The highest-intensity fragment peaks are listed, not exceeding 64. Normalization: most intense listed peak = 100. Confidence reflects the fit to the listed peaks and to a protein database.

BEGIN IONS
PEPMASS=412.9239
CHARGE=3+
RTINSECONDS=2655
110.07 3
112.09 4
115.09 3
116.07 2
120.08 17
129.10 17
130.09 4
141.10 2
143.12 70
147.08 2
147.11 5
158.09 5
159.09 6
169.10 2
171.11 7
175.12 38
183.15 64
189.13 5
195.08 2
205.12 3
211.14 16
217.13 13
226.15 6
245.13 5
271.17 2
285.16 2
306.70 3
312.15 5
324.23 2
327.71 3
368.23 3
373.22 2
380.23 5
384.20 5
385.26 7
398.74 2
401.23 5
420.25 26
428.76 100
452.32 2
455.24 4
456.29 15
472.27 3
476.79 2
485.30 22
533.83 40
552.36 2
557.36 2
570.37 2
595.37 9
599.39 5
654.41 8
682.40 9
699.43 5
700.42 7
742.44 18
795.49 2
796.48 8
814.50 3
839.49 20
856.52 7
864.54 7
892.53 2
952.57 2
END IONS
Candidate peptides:
#1 GLPLPFRAPIR, probability 99%
Chemical formula: C59H97N17O12; Calculated monoisotopic mass: 1235.7503 Da; Share of listed intensity explained: 78%; Bonds covered: 7 of 10; Observed mass: 1235.750 Da; Order not fixed by the main ion series: G1-L2, A8-I10
Peaks accounted for:
428.76 → y_7++
143.12 → a_2
183.15 → int LP-CO
533.83 → y_9++
175.12 → y_1
420.25 → y_7-NH3++
485.30 → y_8++
839.49 → y_7-NH3
742.44 → y_6-NH3
120.08 → imm F
211.14 → int LP
456.29 → y_4
217.13 → int PF-CO
595.37 → y_5-NH3
682.40 → int PLPFRA
856.52 → y_7
171.11 → b_2
380.23 → y_6++
401.23 → int PFR
245.13 → int PF
158.09 → y_1-NH3
112.09 → imm R-NH3
472.27 → int PFRA
306.70 → y_5++
368.23 → y_3-NH3
169.10 → int AP
952.57 → y_8-NH3
324.23 → int LPL
141.10 → int AP-CO
476.79 → y_8-NH3++

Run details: The sample: run type: standard. Fragmentation | HCD. Source: synthetic peptides.